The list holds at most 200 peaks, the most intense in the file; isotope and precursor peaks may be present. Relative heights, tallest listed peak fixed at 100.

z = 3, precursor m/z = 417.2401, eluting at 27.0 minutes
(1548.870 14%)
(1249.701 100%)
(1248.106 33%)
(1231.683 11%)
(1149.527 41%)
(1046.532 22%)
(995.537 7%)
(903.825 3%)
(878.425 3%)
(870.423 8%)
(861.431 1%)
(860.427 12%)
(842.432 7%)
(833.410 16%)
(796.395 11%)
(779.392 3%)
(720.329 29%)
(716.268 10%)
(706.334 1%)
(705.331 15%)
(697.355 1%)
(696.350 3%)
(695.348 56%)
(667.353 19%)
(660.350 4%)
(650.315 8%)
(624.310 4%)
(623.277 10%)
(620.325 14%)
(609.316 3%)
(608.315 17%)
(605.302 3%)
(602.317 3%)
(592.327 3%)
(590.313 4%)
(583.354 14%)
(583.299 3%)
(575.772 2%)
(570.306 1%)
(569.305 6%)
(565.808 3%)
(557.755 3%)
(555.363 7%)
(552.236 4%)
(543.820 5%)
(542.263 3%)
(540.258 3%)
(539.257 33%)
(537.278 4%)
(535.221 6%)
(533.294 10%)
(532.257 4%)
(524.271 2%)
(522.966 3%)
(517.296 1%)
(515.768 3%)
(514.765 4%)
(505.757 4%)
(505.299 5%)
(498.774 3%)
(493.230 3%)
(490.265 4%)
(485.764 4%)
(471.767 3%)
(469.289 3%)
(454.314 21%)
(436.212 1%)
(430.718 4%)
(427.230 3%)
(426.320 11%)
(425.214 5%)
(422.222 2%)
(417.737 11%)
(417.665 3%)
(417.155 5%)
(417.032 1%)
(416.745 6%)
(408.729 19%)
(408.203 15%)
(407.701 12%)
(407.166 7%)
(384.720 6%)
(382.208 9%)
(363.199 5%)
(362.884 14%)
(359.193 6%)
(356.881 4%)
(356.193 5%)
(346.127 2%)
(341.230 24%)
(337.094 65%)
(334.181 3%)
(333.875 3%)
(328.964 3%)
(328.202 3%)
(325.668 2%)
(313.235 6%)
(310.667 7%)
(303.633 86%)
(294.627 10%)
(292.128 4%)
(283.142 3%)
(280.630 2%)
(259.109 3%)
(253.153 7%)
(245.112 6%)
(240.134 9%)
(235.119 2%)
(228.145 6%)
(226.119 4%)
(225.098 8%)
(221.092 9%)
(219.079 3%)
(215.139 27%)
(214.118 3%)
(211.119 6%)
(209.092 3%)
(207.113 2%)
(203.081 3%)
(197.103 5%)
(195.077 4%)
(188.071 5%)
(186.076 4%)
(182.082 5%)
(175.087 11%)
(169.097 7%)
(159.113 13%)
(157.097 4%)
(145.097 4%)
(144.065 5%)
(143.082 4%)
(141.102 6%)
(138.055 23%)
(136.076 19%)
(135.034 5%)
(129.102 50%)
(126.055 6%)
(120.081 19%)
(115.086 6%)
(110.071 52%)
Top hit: RALLEKNRSY, probable, 90%
Modified residues: none
Calculated mass: 1248.6939 Da
Mass error: +3.7 ppm
Matched intensity: 21%
Cleavages seen: 7 of 9
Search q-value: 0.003
Protein match: Pre-mRNA-splicing factor ATP-dependent RNA helicase DHX16 (DHX16, O60231)
Residues: 88-97
Taxon: Homo sapiens
Observed mass: 1248.698 Da
Residues whose order the peaks leave open: R1-A2, R8-S9
Assigned peaks: imm(Y) = 136.08; y_1 = 182.08; b_2-NH3 = 211.12; b_2 = 228.15; a_3 = 313.24; y_5-NH3^2 = 325.67; y_5^2 = 334.18; b_3 = 341.23; y_3 = 425.21; a_4 = 426.32; b_4 = 454.31; y_4 = 539.26; y_4 iso1 = 540.26; a_5 = 555.36; b_5 = 583.35; y_5 = 667.35; y_6 = 796.40; precursor = 1249.70

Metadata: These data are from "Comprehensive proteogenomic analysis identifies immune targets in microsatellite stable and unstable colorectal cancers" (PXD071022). Sample: Homo sapiens. Experimental condition: material: primary tumor tissue (colon); clinical group: colorectal adenocarcinoma; extract: HLA class I peptides (W6/32 immunoprecipitation). Proteolytic digestion was not part of the sample preparation. The data come from Orbitrap Ascend.